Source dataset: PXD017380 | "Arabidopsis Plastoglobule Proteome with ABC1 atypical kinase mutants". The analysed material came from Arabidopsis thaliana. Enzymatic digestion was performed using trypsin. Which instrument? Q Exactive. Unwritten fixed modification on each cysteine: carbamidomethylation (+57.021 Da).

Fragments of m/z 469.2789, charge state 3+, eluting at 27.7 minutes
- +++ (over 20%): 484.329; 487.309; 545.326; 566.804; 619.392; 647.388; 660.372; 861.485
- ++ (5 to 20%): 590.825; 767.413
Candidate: LRITYVDEKLR
Confidence in the match: probable, 90%
Elemental formula: C63H108N18O18; Calculated mass: 1404.8089 Da; Precursor error: +4.2 ppm; Explained intensity: 68%; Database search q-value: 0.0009; Neutral mass: 1404.815 Da
Ion assignments:
484.329,b4
619.392,a5
647.388,b5
660.372,y5
861.485,b7